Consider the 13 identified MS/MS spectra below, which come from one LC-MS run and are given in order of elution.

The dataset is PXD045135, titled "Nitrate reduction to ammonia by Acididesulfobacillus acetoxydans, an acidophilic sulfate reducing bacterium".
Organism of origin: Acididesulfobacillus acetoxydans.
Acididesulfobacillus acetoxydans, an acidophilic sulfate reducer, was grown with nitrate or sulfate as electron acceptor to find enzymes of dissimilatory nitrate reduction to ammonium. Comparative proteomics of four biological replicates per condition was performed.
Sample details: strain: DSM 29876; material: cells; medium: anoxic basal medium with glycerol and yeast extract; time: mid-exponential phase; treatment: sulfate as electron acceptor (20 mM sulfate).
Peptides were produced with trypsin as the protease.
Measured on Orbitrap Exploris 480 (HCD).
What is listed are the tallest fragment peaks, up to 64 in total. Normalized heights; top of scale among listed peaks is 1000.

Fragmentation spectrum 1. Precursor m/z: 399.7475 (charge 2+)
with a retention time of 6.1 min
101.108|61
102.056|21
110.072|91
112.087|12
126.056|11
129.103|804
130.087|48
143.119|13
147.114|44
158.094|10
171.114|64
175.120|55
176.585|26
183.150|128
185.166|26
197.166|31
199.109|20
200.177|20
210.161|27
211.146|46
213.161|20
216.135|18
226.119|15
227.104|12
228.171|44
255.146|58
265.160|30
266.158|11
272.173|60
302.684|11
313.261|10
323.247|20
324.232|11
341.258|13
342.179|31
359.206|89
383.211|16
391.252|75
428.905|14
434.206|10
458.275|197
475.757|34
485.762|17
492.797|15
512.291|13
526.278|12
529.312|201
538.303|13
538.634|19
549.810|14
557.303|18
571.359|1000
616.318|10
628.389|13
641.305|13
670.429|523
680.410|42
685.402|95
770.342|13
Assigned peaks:
147.114	y1 +K
529.312	y4 +PER
265.160	y4 2+
685.402	y6 +GV
171.114	b2 +IG
129.103	y1-H2O
130.087	y1-NH3
512.291	y4-NH3
143.119	a2
101.108	immonium K
102.056	immonium E
112.087	immonium R-NH3
Assignment: IGVPERK (probable)
Chemical formula: C35H63N11O10
Matched intensity: 32%
Bonds covered: 4 of 6
Species: Acididesulfobacillus acetoxydans
Probable second peptide in the scan: KVLVSPR, 2+, precursor 399.77. Ions: y1 175.120, b2 228.171, y2 272.173, b3 341.258, y3 359.206, y4 458.275, y5 571.359, y6 670.429

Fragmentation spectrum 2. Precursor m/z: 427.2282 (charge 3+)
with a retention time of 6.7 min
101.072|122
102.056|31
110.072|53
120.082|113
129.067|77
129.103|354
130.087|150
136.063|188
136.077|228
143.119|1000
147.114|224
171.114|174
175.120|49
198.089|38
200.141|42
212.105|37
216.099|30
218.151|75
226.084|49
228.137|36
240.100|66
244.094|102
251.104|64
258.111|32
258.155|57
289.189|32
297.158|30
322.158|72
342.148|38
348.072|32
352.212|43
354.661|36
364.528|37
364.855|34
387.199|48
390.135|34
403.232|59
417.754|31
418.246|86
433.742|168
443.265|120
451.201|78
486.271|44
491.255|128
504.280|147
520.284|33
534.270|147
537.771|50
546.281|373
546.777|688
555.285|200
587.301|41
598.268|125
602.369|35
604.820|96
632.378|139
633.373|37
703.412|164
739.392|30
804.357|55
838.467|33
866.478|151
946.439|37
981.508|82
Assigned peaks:
147.114	y1 +K
218.151	y2 +A
289.189	y3 +A
403.232	y4 +N
504.280	y5 +T
632.378	y6 +K
703.412	y7 +A
352.212	y7 2+
866.478	y8 +Y
433.742	y8 2+
981.508	y9 +D
491.255	y9 2+
555.285	y10 2+ +Q
604.820	y11 2+ +V
171.114	b2 +AV
129.103	y1-H2O
130.087	y1-NH3
200.141	y2-H2O
486.271	y5-H2O
546.281	y10-H2O 2+
546.777	y10-NH3 2+
143.119	a2
198.089	TN-H2O internal
216.099	TN internal
228.137	VQ internal
244.094	QD internal
101.072	immonium Q
136.077	immonium Y
Assignment: AVQDYAKTNAAK (confident)
Chemical formula: C55H90N16O19
Matched intensity: 71%
Bonds covered: 11 of 11
Species: Acididesulfobacillus acetoxydans

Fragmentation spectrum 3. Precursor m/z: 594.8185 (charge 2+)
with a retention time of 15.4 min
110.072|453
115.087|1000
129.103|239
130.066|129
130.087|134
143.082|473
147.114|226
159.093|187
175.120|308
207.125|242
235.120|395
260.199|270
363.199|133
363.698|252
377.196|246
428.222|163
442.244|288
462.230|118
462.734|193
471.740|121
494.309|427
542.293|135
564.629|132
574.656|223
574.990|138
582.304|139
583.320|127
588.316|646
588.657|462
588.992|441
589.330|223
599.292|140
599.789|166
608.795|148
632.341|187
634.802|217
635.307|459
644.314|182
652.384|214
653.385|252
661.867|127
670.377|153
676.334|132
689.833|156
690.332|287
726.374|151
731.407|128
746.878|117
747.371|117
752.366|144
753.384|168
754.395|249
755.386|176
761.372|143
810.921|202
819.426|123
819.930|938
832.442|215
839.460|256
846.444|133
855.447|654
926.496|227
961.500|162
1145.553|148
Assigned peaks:
175.120	y1 +R
632.341	y5
731.407	y6 +V
961.500	y8 +ET
Assignment: LNETVEQSLR (probable)
Chemical formula: C49H85N15O19
Matched intensity: 5%
Bonds covered: 4 of 9
Species: Acididesulfobacillus acetoxydans

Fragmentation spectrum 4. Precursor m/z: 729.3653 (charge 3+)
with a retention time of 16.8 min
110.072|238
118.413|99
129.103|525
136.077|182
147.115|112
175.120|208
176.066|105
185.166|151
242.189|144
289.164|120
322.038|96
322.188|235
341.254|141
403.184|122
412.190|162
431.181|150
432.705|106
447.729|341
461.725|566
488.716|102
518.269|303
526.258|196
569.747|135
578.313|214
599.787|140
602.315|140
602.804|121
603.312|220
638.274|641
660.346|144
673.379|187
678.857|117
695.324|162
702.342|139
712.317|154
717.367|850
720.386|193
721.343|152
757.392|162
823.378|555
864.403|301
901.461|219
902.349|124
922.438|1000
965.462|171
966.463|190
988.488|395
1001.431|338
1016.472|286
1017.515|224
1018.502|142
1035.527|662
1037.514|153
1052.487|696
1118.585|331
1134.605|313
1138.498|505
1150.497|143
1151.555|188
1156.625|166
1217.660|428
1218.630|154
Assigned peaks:
175.120	y1 +R
289.164	y2 +N
660.346	y6
717.367	y7 +G
864.403	y8 +M[Oxidation]
432.705	y8 2+
965.462	y9 +T
1052.487	y10 +S
1151.555	y11 +V
695.324	b8
823.378	b9 +Q
412.190	b9 2+
922.438	b10 +V
461.725	b10 2+
1035.527	b11 +L
518.269	b11 2+
1134.605	b12 +V
988.488	y10-CH4SO
403.184	b9-H2O 2+
1017.515	b11-H2O
1018.502	b11-NH3
602.315	b13-H2O 2+
602.804	b13-NH3 2+
110.072	immonium H
966.463	y9 13C
Assignment: TGAGHGVDQVLVSTM[Oxidation]GGSQVNR (confident)
Chemical formula: C88H148N30O33S
Matched intensity: 51%
Bonds covered: 11 of 21
Species: Acididesulfobacillus acetoxydans

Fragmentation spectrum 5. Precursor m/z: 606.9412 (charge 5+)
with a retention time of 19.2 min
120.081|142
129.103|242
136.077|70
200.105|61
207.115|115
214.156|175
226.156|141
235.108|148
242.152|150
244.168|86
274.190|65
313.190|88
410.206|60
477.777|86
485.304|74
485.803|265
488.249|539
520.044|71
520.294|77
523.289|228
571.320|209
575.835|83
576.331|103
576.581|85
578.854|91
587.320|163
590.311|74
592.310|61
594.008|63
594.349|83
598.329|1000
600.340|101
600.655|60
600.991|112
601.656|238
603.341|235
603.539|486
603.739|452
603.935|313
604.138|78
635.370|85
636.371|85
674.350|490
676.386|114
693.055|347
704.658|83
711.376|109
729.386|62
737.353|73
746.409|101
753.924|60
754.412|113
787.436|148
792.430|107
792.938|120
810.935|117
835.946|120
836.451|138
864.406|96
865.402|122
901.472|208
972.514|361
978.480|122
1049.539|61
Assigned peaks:
274.190	y2 +VR
571.320	y5 +PAE
594.008	y16 3+
693.055	y19 3+ +PAE
600.340	b6
729.386	b7 +E
477.777	b9 2+ +PK
753.924	b14 2+
754.412	y14-NH3 2+
711.376	b7-H2O
603.341	prec-H2O 5+
603.539	prec-NH3 5+
603.739	prec-NH3 5+ 13C
603.935	prec-NH3 5+ 13C2
604.138	prec-NH3 5+ 13C3
Assignment: ESIAKAEPKPAEVRESIAKAEPKPAEVR (probable)
Chemical formula: C132H224N38O43
Matched intensity: 27%
Bonds covered: 7 of 27
Species: Acididesulfobacillus acetoxydans
Probable second peptide in the scan: QLANLSVPESR, 2+, precursor 607.33. Ions: b2 242.152, b3 313.190, y4 488.249, y5 587.320, y6 674.350, y7 787.436, y9 972.514

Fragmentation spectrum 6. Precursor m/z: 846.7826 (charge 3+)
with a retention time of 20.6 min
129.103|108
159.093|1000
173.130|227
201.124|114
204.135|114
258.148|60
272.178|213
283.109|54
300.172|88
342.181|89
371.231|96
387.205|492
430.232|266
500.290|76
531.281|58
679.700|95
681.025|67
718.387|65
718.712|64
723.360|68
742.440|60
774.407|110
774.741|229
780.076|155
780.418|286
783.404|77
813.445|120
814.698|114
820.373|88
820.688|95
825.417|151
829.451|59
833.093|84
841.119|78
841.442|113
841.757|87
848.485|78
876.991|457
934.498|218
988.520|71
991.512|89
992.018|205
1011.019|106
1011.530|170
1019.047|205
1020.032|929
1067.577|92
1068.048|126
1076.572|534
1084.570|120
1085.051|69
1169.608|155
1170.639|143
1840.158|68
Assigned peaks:
204.135	y2 +GK
430.232	y4 +PE
531.281	y5 +T
813.445	y8 +GPK
742.440	y14 2+
876.991	y17 2+ +GPD
934.498	y18 2+ +D
991.512	y19 2+ +N
1020.032	y20 2+ +G
1076.572	y21 2+ +L
1169.608	y22 2+ +W
780.076	y22 3+
201.124	b2 +SL
387.205	b3 +W
500.290	b4 +L
129.103	y1-H2O
1011.019	y20-H2O 2+
1067.577	y21-H2O 2+
1068.048	y21-NH3 2+
173.130	a2
272.178	LW-CO internal
300.172	LW internal
159.093	immonium W
780.418	y22 3+ 13C
992.018	y19 2+ 13C
1011.530	y20-H2O 2+ 13C
Assignment: SLWLGNDGPDVVDKTKGPKTPEGK (probable)
Chemical formula: C112H180N30O37
Matched intensity: 71%
Bonds covered: 11 of 23
Species: Acididesulfobacillus acetoxydans

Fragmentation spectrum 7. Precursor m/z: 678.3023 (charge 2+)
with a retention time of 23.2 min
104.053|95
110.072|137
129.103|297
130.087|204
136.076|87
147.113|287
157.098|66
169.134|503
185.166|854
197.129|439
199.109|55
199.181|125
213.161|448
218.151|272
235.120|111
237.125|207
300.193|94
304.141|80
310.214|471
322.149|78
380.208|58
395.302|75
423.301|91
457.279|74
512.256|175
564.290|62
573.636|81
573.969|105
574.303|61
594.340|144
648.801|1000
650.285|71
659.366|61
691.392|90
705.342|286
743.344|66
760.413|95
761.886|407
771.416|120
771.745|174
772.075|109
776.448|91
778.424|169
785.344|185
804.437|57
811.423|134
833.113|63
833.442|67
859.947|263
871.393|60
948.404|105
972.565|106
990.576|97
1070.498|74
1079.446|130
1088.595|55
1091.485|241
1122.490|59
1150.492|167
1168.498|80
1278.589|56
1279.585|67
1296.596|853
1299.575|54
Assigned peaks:
743.344	y5
871.393	y6 +Q
1091.485	y8 +GY
237.125	a2
136.076	immonium Y
Assignment: TYGYQEEFYR (probable)
Chemical formula: C63H82N14O20
Matched intensity: 6%
Bonds covered: 3 of 9
Species: Acididesulfobacillus acetoxydans
Probable second peptide in the scan: LVSPHGGKLTPVLLPESERADYMAK, 4+, precursor 677.87. Ions: y1 147.113, b2 213.161, y2 218.151, b3 300.193, y4 512.256, b10 990.576, y9 1070.498, y11 1296.596

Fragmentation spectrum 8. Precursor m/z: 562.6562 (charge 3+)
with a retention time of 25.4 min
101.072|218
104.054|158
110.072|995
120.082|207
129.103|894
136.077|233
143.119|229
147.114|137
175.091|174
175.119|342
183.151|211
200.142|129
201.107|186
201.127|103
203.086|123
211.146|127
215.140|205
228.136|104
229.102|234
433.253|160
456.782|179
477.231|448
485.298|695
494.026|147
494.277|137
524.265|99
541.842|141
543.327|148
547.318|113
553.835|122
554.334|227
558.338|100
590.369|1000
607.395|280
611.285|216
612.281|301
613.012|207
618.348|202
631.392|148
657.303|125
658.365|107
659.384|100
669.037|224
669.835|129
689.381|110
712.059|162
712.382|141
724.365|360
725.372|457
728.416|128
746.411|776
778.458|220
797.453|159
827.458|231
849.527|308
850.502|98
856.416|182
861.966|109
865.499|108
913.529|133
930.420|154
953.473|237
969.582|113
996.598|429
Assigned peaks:
147.114	y1 +K
547.318	y5
618.348	y6 +A
689.381	y7 +A
746.411	y8 +G
494.277	y10 2+ +QL
129.103	b2 2+ +KK
827.458	b7
712.382	b14-NH3 2+
101.072	immonium Q
Assignment: KKDVLDQLGAAAETVK (confident)
Chemical formula: C73H128N20O25
Matched intensity: 19%
Bonds covered: 8 of 15
Species: Acididesulfobacillus acetoxydans
Probable second peptide in the scan: KFELPLHLK, 2+, precursor 562.85. Ions: y5 607.395, y7 849.527, b7 865.499, y8 996.598

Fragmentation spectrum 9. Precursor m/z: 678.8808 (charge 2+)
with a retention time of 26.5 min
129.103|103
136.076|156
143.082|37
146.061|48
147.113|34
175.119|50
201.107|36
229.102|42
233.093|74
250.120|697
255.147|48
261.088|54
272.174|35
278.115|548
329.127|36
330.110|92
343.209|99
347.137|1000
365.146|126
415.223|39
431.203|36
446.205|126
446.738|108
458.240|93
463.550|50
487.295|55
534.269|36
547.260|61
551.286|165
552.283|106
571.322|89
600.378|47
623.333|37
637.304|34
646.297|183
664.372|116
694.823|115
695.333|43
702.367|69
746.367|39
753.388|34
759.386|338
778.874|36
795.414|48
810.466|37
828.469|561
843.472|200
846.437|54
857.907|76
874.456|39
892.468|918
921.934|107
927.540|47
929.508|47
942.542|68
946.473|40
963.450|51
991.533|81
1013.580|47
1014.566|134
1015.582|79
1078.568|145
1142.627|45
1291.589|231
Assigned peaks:
175.119	y1 +R
843.472	y8
942.542	y9 +V
1013.580	y10 +A
1142.627	y11 +E
415.223	b4
753.388	b8-H2O
Assignment: ITEAVGEALQLGR (probable)
Chemical formula: C58H101N17O20
Matched intensity: 6%
Bonds covered: 5 of 12
Species: Acididesulfobacillus acetoxydans
Probable second peptide in the scan: NYSVPMIGSM[Oxidation]IK, 2+, precursor 678.34. Ions: y1 147.113, b2 278.115, b3 365.146, y5 551.286, y6 664.372, y7 795.414, y8 892.468, y9 991.533, y10 1078.568

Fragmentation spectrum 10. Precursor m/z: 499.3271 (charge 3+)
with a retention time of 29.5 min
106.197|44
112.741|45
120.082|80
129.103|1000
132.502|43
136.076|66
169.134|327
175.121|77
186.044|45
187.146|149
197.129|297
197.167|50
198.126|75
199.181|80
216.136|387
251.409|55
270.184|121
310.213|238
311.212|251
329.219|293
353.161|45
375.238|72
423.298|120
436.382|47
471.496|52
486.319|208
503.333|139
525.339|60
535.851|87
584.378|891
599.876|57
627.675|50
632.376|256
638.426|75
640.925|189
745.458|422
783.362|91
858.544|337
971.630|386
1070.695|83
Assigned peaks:
175.121	y1 +R
375.238	y3 +LS
503.333	y4 +K
632.376	y5 +E
745.458	y6 +I
858.544	y7 +L
971.630	y8 +L
486.319	y8 2+
1070.695	y9 +V
535.851	y9 2+
584.378	y10 2+ +P
640.925	y11 2+ +I
216.136	b2 +SK
329.219	b3 +I
525.339	b5 +PV
638.426	b6 +L
198.126	b2-H2O
311.212	b3-H2O
169.134	PV-CO internal
197.129	PV internal
310.213	IPV internal
423.298	IPVL internal
Assignment: SKIPVLLIEKLSR (confident)
Chemical formula: C69H126N18O18
Matched intensity: 71%
Bonds covered: 10 of 12
Species: Acididesulfobacillus acetoxydans

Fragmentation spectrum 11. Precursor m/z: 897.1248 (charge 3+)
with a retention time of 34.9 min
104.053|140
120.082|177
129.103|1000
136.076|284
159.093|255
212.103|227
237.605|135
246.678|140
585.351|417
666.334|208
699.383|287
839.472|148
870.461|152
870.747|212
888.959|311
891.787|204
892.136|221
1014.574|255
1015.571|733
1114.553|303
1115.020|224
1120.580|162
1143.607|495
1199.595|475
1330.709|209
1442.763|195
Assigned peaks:
585.351	y5
699.383	y6 +N
1014.574	y9 +TTL
1143.607	y10 +E
1442.763	y12 +LW
1114.553	y19 2+
1199.595	y21 2+ +GL
129.103	y1-H2O
212.103	NP internal
104.053	immonium M
136.076	immonium Y
159.093	immonium W
Assignment: YKGLGEMNPEQLWETTLNPANRK (probable)
Chemical formula: C118H185N33O37S
Matched intensity: 57%
Bonds covered: 7 of 22
Species: Acididesulfobacillus acetoxydans

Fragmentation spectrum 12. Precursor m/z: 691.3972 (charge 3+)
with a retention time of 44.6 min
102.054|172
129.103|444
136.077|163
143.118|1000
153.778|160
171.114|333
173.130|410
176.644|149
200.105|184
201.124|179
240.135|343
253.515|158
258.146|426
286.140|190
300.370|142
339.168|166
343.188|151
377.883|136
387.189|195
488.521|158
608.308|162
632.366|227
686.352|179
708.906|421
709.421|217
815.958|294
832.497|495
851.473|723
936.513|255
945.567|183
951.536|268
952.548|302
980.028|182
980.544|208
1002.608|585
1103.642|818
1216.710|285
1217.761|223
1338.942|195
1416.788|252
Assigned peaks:
632.366	y5
832.497	y7 +SL
945.567	y8 +L
1002.608	y9 +G
1103.642	y10 +T
1216.710	y11 +I
1416.788	y13 +AE
708.906	y13 2+
815.958	y15 2+ +DV
851.473	y16 2+ +A
951.536	y18 2+ +SL
171.114	b2 +GL
258.146	b3 +S
129.103	y1-H2O
240.135	b3-H2O
143.118	a2
173.130	LS-CO internal
201.124	LS internal
286.140	ADV internal
387.189	SLAD internal
102.054	immonium E
Assignment: GLSLADVAEITGLSLETVRK (confident)
Chemical formula: C90H158N24O31
Matched intensity: 70%
Bonds covered: 11 of 19
Species: Acididesulfobacillus acetoxydans

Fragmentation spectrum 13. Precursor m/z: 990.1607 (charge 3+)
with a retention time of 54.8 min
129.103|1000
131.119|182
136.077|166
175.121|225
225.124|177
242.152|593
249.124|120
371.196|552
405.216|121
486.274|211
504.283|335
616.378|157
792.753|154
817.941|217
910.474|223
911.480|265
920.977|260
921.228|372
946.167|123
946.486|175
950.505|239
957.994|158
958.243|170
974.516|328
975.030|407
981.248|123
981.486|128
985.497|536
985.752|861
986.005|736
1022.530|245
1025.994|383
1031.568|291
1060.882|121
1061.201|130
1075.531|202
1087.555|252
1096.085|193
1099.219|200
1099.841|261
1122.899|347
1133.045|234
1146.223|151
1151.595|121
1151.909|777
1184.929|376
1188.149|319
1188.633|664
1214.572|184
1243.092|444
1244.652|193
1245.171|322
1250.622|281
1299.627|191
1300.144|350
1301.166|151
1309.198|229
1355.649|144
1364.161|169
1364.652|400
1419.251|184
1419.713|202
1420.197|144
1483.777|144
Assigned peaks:
175.121	y1 +R
950.505	y8
1087.555	y9 +H
1250.622	y10 +Y
1025.994	y18 2+
1075.531	y19 2+ +V
1133.045	y20 2+ +D
1214.572	y21 2+ +Y
1243.092	y22 2+ +G
1299.627	y23 2+ +L
1364.161	y24 2+ +E
242.152	b2 +LQ
371.196	b3 +E
1419.713	y12-NH3
981.486	y17-H2O 2+
1355.649	y24-NH3 2+
225.124	b2-NH3
136.077	immonium Y
1364.652	y24 2+ 13C
Assignment: LQELGYDVAGEELDSVYHSFLELADR (probable)
Chemical formula: C132H198N32O46
Matched intensity: 28%
Bonds covered: 11 of 25
Species: Acididesulfobacillus acetoxydans